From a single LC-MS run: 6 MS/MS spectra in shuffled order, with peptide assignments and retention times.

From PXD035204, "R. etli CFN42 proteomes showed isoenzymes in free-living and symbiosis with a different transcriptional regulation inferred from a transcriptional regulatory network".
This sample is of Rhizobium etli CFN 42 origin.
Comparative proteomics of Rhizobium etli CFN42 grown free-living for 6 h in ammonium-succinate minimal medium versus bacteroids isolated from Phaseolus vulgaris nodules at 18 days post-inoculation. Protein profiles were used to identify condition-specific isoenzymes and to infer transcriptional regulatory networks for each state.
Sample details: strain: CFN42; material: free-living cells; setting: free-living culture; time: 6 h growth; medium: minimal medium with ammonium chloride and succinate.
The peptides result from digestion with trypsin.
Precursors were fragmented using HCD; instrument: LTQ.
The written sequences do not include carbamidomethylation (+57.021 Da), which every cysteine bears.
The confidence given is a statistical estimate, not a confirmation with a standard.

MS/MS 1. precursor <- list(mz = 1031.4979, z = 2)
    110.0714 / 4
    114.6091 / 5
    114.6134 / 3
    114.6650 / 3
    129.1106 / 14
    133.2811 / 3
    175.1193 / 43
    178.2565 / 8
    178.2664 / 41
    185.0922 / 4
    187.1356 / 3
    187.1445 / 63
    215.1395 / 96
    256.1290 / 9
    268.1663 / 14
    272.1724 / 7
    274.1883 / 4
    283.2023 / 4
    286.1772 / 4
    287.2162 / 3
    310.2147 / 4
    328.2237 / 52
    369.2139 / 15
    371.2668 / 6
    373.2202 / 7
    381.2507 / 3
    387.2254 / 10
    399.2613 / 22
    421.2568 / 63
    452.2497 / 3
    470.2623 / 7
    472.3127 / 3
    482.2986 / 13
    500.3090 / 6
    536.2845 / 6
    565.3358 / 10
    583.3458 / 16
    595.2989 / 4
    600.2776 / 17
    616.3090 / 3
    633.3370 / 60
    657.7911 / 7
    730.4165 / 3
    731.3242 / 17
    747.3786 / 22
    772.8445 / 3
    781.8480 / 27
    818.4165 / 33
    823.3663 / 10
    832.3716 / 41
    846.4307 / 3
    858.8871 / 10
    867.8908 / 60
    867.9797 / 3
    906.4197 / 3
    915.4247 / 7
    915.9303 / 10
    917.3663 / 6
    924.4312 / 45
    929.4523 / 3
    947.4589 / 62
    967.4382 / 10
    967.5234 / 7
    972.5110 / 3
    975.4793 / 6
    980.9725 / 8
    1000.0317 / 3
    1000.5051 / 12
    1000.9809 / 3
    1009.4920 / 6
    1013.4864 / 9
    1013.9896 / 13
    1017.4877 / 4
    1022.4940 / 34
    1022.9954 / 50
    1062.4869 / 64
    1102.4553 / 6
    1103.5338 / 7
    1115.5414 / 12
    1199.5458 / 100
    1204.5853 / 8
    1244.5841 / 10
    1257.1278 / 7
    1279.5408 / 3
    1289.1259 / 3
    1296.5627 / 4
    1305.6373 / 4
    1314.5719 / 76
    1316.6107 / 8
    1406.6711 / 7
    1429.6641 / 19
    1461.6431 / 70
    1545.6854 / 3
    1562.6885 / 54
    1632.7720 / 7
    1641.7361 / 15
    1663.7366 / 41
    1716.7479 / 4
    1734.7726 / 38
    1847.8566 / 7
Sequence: TLIATTFDHDEANPDFVR (prob. 0.99)
Explained peaks:
- 110.0714: H immonium
- 175.1193: y1
- 187.1445: a2
- 215.1395: b2
- 268.1663: int(IAT-H2O)
- 274.1883: y2
- 286.1772: int(IAT)
- 310.2147: b3-H2O
- 328.2237: b3
- 371.2668: a4
- 381.2507: b4-H2O
- 387.2254: int(IATT)
- 399.2613: b4
- 421.2568: y3
- 472.3127: a5
- 482.2986: b5-H2O
- 500.3090: b5
- 536.2845: y4
- 583.3458: b6-H2O
- 600.2776: y10²⁺
- 616.3090: y5-NH3
- 633.3370: y5
- 657.7911: y11²⁺
- 730.4165: b7-H2O
- 731.3242: y12²⁺
- 747.3786: y6
- 772.8445: y13-H2O²⁺
- 781.8480: y13²⁺
- 818.4165: y7
- 823.3663: y14-H2O²⁺
- 832.3716: y14²⁺
- 858.8871: y15-H2O²⁺
- 867.8908: y15²⁺
- 915.4247: y16-H2O²⁺
- 915.9303: y16-H2O²⁺ M+1
- 924.4312: y16²⁺
- 929.4523: y8-H2O
- 947.4589: y8
- 972.5110: a9
- 980.9725: y17²⁺
- 1000.5051: b9
- 1022.4940: precursor-H2O²⁺
- 1022.9954: precursor-H2O²⁺ M+1
- 1062.4869: y9
- 1115.5414: b10
- 1199.5458: y10
- 1244.5841: b11
- 1296.5627: y11-H2O
- 1314.5719: y11
- 1429.6641: b13
- 1461.6431: y12
- 1562.6885: y13
- 1641.7361: b15
- 1663.7366: y14
- 1734.7726: y15
- 1847.8566: y16
RT: 122.4 min

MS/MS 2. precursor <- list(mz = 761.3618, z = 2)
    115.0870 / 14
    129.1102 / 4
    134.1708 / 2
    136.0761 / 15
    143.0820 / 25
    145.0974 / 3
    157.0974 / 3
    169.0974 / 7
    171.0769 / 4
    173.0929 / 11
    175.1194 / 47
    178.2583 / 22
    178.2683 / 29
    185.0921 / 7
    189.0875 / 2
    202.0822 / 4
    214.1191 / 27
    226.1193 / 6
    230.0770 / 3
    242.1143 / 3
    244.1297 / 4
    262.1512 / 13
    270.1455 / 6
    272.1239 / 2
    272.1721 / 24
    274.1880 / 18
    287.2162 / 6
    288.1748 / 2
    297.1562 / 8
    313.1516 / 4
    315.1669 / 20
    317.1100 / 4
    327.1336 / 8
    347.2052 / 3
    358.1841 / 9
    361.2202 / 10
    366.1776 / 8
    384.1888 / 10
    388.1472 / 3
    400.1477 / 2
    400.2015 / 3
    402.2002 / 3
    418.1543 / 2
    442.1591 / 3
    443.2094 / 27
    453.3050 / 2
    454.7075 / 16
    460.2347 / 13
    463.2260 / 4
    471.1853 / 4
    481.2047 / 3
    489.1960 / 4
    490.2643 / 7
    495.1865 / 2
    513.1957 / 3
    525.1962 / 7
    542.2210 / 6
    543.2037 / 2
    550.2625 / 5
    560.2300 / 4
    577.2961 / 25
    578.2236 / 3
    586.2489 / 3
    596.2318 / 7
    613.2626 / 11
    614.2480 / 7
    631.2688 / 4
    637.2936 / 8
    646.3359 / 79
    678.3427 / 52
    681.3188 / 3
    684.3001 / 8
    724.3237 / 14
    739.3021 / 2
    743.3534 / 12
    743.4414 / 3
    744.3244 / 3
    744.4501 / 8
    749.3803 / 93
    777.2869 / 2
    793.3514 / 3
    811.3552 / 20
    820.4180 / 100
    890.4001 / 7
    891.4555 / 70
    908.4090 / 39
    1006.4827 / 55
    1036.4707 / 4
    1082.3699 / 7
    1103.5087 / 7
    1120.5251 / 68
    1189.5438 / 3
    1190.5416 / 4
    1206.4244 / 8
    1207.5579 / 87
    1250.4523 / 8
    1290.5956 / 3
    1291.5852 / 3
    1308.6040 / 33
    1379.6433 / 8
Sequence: AAATSNDAAATSEVSR (prob. 0.99)
Explained peaks:
- 115.0870: a2
- 143.0820: b2
- 145.0974: int(AT-CO)
- 171.0769: int(TS-H2O)
- 173.0929: int(AT)
- 175.1194: y1
- 189.0875: int(TS)
- 202.0822: int(SN)
- 214.1191: b3
- 226.1193: int(AAT-H2O)
- 230.0770: int(ND)
- 244.1297: int(AAT)
- 262.1512: y2
- 297.1562: b4-H2O
- 315.1669: b4
- 317.1100: int(SND)
- 361.2202: y3
- 384.1888: b5-H2O
- 388.1472: int(SNDA)
- 402.2002: b5
- 490.2643: y4
- 577.2961: y5
- 613.2626: b7-H2O
- 614.2480: b7-NH3
- 631.2688: b7
- 678.3427: y6
- 681.3188: y14-H2O²⁺
- 684.3001: b8-H2O
- 749.3803: y7
- 820.4180: y8
- 891.4555: y9
- 1006.4827: y10
- 1103.5087: y11-NH3
- 1120.5251: y11
- 1189.5438: y12-H2O
- 1190.5416: y12-NH3
- 1207.5579: y12
- 1290.5956: y13-H2O
- 1291.5852: y13-NH3
- 1308.6040: y13
- 1379.6433: y14
RT: 38.4 min

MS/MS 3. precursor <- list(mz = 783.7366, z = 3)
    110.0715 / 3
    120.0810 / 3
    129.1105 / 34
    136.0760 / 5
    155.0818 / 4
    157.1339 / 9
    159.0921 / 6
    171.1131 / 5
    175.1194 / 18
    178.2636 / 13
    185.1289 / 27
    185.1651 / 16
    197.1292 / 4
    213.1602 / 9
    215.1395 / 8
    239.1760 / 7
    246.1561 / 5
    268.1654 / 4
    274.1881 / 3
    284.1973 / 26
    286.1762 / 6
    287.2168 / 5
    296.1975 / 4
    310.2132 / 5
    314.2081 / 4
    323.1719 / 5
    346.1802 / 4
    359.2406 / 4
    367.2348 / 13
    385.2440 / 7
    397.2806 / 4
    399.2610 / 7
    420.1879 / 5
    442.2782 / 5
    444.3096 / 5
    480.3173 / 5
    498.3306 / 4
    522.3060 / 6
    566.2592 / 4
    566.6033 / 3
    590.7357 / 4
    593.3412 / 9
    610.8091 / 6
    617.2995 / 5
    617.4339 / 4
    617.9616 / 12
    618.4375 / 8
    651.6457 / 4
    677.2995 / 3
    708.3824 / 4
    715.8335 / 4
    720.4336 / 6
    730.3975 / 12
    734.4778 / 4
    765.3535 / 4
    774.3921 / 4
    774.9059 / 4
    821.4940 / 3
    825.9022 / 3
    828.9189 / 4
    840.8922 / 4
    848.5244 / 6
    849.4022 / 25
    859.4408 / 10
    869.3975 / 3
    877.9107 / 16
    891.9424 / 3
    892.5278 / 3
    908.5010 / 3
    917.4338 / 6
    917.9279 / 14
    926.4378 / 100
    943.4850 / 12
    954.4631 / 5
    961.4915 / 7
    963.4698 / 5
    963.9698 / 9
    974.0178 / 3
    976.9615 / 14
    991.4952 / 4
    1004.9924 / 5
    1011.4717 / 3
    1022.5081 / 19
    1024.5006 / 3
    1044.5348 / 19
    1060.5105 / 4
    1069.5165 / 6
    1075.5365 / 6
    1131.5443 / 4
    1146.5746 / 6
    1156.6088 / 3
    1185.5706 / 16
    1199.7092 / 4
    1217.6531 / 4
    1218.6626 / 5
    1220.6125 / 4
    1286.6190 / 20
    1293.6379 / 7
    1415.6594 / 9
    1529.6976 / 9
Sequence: IAVLTPGPANETYYEHAYIAR (prob. 0.99)
Explained peaks:
- 110.0715: H immonium
- 136.0760: Y immonium
- 155.0818: int(PG)
- 157.1339: a2
- 171.1131: int(AV)
- 175.1194: y1
- 185.1289: b2
- 185.1651: int(VL-CO)
- 197.1292: int(LT-H2O)
- 213.1602: int(VL)
- 215.1395: int(LT)
- 246.1561: y2
- 284.1973: b3
- 296.1975: int(VLT-H2O)
- 314.2081: int(VLT)
- 323.1719: int(PGPA)
- 359.2406: y3
- 385.2440: int(AVLT)
- 397.2806: b4
- 480.3173: b5-H2O
- 498.3306: b5
- 522.3060: y4
- 566.2592: int(PGPANE)
- 593.3412: y5
- 730.3975: y6
- 765.3535: y12²⁺
- 840.8922: y14-NH3²⁺
- 849.4022: y14²⁺
- 859.4408: y7
- 869.3975: y15-NH3²⁺
- 877.9107: y15²⁺
- 917.4338: y16-H2O²⁺
- 917.9279: y16-NH3²⁺
- 926.4378: y16²⁺
- 976.9615: y17²⁺
- 1022.5081: y8
- 1024.5006: y18-H2O²⁺
- 1185.5706: y9
- 1286.6190: y10
- 1415.6594: y11
- 1529.6976: y12
RT: 125.0 min

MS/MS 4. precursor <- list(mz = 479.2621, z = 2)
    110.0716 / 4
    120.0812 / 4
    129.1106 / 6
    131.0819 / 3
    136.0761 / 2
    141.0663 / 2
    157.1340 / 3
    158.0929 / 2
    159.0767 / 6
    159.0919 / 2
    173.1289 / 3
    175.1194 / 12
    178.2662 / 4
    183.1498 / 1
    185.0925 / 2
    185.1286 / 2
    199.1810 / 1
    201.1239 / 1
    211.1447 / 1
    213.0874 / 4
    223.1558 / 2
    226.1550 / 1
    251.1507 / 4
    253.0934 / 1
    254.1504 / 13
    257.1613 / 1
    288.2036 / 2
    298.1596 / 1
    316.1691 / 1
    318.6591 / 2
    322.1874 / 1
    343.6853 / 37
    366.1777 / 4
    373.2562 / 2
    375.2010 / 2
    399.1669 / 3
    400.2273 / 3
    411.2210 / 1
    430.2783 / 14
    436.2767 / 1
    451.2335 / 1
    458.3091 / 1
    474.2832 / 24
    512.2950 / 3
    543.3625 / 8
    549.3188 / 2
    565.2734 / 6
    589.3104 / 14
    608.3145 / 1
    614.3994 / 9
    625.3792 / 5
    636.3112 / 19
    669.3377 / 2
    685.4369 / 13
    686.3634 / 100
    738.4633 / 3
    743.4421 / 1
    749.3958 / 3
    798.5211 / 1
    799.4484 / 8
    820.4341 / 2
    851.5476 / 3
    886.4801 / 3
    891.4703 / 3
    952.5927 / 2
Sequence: ASLPDWLR (prob. 0.99)
Explained peaks:
- 131.0819: a2
- 141.0663: b2-H2O
- 158.0929: y1-NH3
- 159.0767: b2
- 159.0919: W immonium
- 173.1289: int(SL-CO)
- 175.1194: y1
- 183.1498: int(LP-CO)
- 185.0925: int(PD-CO)
- 201.1239: int(SL)
- 211.1447: int(LP)
- 213.0874: int(PD)
- 254.1504: b3-H2O
- 288.2036: y2
- 343.6853: y5²⁺
- 399.1669: int(PDW)
- 400.2273: y6²⁺
- 474.2832: y3
- 589.3104: y4
- 669.3377: y5-NH3
- 686.3634: y5
- 799.4484: y6
- 886.4801: y7
Likely co-fragmented peptide: HIAENALAALGVVR, 3+, precursor 478.61. Ions: b2 251.1507, b3 322.1874, y3 373.2562, y4 430.2783, b4 451.2335, y5 543.3625, b5 565.2734, y6 614.3994, b6 636.3112, y7 685.4369, b7 749.3958, y8 798.5211, b8 820.4341, b9 891.4703
RT: 124.9 min

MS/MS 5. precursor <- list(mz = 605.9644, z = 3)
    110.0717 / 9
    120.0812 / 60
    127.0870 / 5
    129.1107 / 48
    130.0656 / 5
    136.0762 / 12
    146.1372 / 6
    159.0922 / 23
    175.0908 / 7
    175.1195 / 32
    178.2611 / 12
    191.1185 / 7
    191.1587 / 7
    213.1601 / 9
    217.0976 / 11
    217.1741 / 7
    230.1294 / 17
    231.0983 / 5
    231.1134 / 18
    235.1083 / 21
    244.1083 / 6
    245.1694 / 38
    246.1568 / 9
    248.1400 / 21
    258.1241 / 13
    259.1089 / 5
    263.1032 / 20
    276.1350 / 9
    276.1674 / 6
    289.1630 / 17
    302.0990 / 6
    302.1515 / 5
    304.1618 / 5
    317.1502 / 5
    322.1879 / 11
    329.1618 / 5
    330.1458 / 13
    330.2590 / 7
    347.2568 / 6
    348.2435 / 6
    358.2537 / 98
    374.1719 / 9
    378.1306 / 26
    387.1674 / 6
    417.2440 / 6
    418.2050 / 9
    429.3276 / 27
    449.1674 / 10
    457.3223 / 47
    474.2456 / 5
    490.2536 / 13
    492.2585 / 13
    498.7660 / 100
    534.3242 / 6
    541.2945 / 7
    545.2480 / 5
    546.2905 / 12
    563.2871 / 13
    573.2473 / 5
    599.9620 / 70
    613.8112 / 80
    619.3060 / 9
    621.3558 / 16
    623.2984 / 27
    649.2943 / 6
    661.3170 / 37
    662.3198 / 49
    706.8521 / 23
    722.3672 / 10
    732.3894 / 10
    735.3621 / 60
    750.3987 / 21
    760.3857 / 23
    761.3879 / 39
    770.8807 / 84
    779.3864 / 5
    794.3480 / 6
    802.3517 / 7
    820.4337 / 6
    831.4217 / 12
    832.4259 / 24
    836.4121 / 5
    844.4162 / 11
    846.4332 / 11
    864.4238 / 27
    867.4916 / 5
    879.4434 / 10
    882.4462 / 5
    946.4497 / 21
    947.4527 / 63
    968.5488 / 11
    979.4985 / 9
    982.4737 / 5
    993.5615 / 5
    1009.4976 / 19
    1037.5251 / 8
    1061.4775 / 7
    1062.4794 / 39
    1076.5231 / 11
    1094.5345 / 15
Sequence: QFAGWTEPPIRDENR (prob. 0.99)
Explained peaks:
- 120.0812: F immonium
- 159.0922: W immonium
- 175.1195: y1
- 248.1400: a2
- 258.1241: b2-H2O
- 259.1089: b2-NH3
- 276.1350: b2
- 289.1630: y2
- 329.1618: b3-H2O
- 330.1458: b3-NH3
- 387.1674: b4-NH3
- 418.2050: y3
- 490.2536: y8-NH3²⁺
- 498.7660: y8²⁺
- 563.2871: y9²⁺
- 573.2473: b5-NH3
- 599.9620: precursor-H2O³⁺
- 613.8112: y10²⁺
- 706.8521: y11²⁺
- 735.3621: y12²⁺
- 770.8807: y13²⁺
- 802.3517: b7-H2O
- 844.4162: y14²⁺
- 882.4462: y7-NH3
- 979.4985: y8-NH3
RT: 96.9 min

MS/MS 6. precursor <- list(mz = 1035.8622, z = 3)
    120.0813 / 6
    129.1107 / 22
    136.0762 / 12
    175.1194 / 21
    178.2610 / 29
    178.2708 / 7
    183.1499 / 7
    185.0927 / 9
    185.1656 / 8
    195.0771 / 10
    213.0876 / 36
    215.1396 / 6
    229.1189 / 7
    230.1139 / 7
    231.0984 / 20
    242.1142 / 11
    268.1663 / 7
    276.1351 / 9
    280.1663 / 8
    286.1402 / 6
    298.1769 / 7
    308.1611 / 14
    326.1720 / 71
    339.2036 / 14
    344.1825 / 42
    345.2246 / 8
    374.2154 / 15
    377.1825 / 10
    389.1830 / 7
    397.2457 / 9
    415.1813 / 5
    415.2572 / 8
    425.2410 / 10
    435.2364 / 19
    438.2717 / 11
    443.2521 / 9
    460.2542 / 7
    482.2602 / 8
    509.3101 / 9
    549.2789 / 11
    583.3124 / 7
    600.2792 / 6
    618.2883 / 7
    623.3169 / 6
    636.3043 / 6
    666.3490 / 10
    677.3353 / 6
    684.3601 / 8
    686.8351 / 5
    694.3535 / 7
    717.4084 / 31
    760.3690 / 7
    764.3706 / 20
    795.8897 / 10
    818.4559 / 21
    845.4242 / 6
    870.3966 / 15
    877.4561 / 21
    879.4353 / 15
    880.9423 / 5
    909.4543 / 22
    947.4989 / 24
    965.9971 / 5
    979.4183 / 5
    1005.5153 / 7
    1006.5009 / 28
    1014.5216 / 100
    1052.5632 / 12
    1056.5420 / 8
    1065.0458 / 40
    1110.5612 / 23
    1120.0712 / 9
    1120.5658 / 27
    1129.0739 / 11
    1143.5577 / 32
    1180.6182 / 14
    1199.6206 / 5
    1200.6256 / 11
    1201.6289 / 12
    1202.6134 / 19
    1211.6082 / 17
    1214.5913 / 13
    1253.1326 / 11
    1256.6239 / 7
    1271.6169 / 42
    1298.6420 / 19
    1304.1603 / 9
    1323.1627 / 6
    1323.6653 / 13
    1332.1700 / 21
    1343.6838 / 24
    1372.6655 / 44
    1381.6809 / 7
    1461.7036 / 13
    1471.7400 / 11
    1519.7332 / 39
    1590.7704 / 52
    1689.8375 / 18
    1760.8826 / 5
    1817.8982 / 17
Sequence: ETLVGTTFQTPIGAVAFTGAHELSQNPYR (prob. 0.99)
Explained peaks:
- 120.0813: F immonium
- 136.0762: Y immonium
- 175.1194: y1
- 213.0876: b2-H2O
- 215.1396: int(TL)
- 230.1139: int(QT)
- 231.0984: b2
- 268.1663: int(PIG)
- 276.1351: int(FQ)
- 326.1720: b3-H2O
- 339.2036: int(PIGA)
- 344.1825: b3
- 377.1825: int(TFQ)
- 415.2572: a4
- 425.2410: b4-H2O
- 435.2364: y3
- 438.2717: int(PIGAV)
- 443.2521: b4
- 482.2602: b5-H2O
- 509.3101: int(PIGAVA)
- 549.2789: y4
- 583.3124: b6-H2O
- 677.3353: y5
- 684.3601: b7-H2O
- 686.8351: y12²⁺
- 760.3690: y13²⁺
- 764.3706: y6
- 795.8897: y14²⁺
- 845.4242: y15²⁺
- 877.4561: y7
- 880.9423: y16²⁺
- 909.4543: y17²⁺
- 965.9971: y18²⁺
- 1005.5153: y19-H2O²⁺
- 1006.5009: y8
- 1014.5216: y19²⁺
- 1056.5420: y20-NH3²⁺
- 1065.0458: y20²⁺
- 1120.0712: y21-H2O²⁺
- 1120.5658: y21-NH3²⁺
- 1129.0739: y21²⁺
- 1143.5577: y9
- 1202.6134: y22²⁺
- 1214.5913: y10
- 1253.1326: y23²⁺
- 1271.6169: y11
- 1323.1627: y25-H2O²⁺
- 1323.6653: y25-NH3²⁺
- 1332.1700: y25²⁺
- 1372.6655: y12
- 1519.7332: y13
- 1590.7704: y14
- 1689.8375: y15
- 1760.8826: y16
- 1817.8982: y17
RT: 165.2 min